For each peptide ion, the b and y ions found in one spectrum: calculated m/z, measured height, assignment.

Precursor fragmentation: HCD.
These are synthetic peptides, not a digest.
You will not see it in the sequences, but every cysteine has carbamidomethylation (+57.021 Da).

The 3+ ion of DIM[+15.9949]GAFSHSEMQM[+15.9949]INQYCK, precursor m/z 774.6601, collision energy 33
[147.113] 644 [y1];
[229.118] 899 [b2];
[307.143] 1000 [y2];
[376.154] 372 [b3];
[433.175] 101 [b4];
[470.207] 503 [y3];
[598.265] 353 [y4];
[712.308] 953 [y5];
[792.834] 115 [y12²⁺];
[825.392] 475 [y6];
[972.428] 257 [y7];
[973.913] 162 [y16²⁺];
[1047.431] 348 [y17²⁺];
[1100.486] 102 [y8]

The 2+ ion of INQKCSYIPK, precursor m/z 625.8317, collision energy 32
[147.113] 176 [y1];
[228.134] 85 [b2];
[244.166] 1000 [y2];
[356.193] 44 [b3];
[357.250] 48 [y3];
[447.711] 9 [b7²⁺];
[448.239] 14 [y7²⁺];
[484.288] 14 [b4];
[504.253] 31 [b8²⁺];
[512.268] 27 [y8²⁺];
[520.313] 6 [y4];
[552.779] 5 [b9²⁺];
[569.290] 160 [y9²⁺];
[607.345] 34 [y5];
[644.318] 31 [b5];
[731.350] 19 [b6];
[767.376] 124 [y6];
[894.414] 136 [b7];
[895.471] 119 [y7];
[1007.498] 131 [b8];
[1023.529] 56 [y8];
[1137.572] 16 [y9]

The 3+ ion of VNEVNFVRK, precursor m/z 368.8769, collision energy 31
[147.113] 441 [y1];
[214.119] 167 [b2];
[303.214] 159 [y2];
[332.200] 135 [y5²⁺];
[343.161] 172 [b3];
[381.735] 196 [y6²⁺];
[402.282] 215 [y3];
[446.256] 225 [y7²⁺];
[503.277] 152 [y8²⁺];
[549.351] 425 [y4];
[663.394] 1000 [y5];
[762.462] 601 [y6]

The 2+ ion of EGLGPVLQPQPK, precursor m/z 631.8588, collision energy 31
[147.113] 232 [y1];
[187.071] 425 [b2];
[244.166] 576 [y2];
[300.155] 107 [b3];
[357.177] 91 [b4];
[372.224] 37 [y3];
[453.774] 616 [y8²⁺];
[469.277] 1000 [y4];
[482.285] 307 [y9²⁺];
[597.336] 277 [y5];
[666.382] 35 [b7];
[710.420] 705 [y6];
[794.441] 51 [b8];
[809.488] 204 [y7];
[906.541] 727 [y8];
[963.562] 604 [y9]

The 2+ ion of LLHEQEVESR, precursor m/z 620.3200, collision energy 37
[175.119] 128 [y1];
[227.175] 21 [b2];
[262.151] 512 [y2];
[364.234] 315 [b3];
[391.194] 69 [y3];
[490.262] 166 [y4];
[493.277] 61 [b4];
[507.236] 949 [y8²⁺];
[563.778] 94 [y9²⁺];
[619.305] 189 [y5];
[621.336] 24 [b5];
[747.363] 629 [y6];
[750.378] 33 [b6];
[849.446] 13 [b7];
[876.406] 1000 [y7];
[1013.465] 320 [y8];
[1126.549] 24 [y9]

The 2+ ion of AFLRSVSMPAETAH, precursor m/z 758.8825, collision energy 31
[156.077] 1000 [y1];
[219.113] 28 [b2];
[227.114] 256 [y2];
[328.162] 162 [y3];
[446.739] 12 [b8²⁺];
[457.204] 51 [y4];
[488.298] 31 [b4];
[495.265] 36 [b9²⁺];
[528.241] 22 [y5];
[530.784] 23 [b10²⁺];
[595.305] 24 [b11²⁺];
[625.294] 164 [y6];
[645.829] 29 [b12²⁺];
[649.830] 14 [y12²⁺];
[674.398] 36 [b6];
[756.334] 20 [y7];
[761.430] 48 [b7];
[843.367] 34 [y8];
[892.471] 375 [b8];
[1029.467] 21 [y10];
[1060.561] 86 [b10];
[1189.603] 185 [b11];
[1290.651] 150 [b12];
[1361.688] 380 [b13]

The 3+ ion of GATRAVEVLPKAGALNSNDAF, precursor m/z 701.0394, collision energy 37
[129.066] 36 [b2];
[166.086] 955 [y1];
[237.123] 224 [y2];
[343.185] 50 [b7²⁺];
[386.215] 45 [b4];
[392.719] 48 [b8²⁺];
[457.252] 52 [b5];
[556.320] 110 [b6];
[597.354] 52 [b12²⁺];
[625.864] 30 [b13²⁺];
[661.383] 89 [b14²⁺];
[685.363] 702 [b7];
[717.925] 25 [b15²⁺];
[774.946] 124 [b16²⁺];
[784.431] 784 [b8];
[818.462] 29 [b17²⁺];
[875.484] 30 [b18²⁺];
[897.515] 1000 [b9];
[932.997] 117 [b19²⁺];
[1122.663] 55 [b11];
[1193.700] 39 [b12]

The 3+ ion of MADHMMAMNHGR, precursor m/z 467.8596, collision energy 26
[175.119] 63 [y1];
[185.103] 144 [y3²⁺];
[203.085] 171 [b2];
[232.140] 237 [y2];
[242.125] 114 [y4²⁺];
[293.609] 25 [b5²⁺];
[307.645] 118 [y5²⁺];
[318.112] 81 [b3];
[343.164] 125 [y6²⁺];
[359.129] 32 [b6²⁺];
[369.199] 352 [y3];
[394.648] 27 [b7²⁺];
[408.684] 125 [y7²⁺];
[455.171] 201 [b4];
[460.168] 7 [b8²⁺];
[474.204] 253 [y8²⁺];
[483.242] 590 [y4];
[517.190] 8 [b9²⁺];
[542.734] 502 [y9²⁺];
[585.719] 37 [b10²⁺];
[586.211] 255 [b5];
[600.247] 605 [y10²⁺];
[614.230] 12 [b11²⁺];
[614.283] 276 [y5];
[635.766] 1000 [y11²⁺];
[685.320] 316 [y6];
[717.252] 141 [b6];
[788.289] 412 [b7];
[816.360] 290 [y7];
[919.329] 99 [b8];
[947.401] 190 [y8];
[1033.372] 72 [b9]

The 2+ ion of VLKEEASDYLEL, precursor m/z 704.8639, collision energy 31
[132.102] 371 [y1];
[213.160] 143 [b2];
[261.145] 264 [y2];
[374.229] 103 [y3];
[436.722] 204 [b8²⁺];
[470.297] 149 [b4];
[518.253] 60 [b9²⁺];
[599.340] 135 [b5];
[670.377] 157 [b6];
[757.409] 100 [b7];
[872.436] 945 [b8];
[1035.499] 1000 [b9];
[1148.583] 271 [b10];
[1196.568] 106 [y10]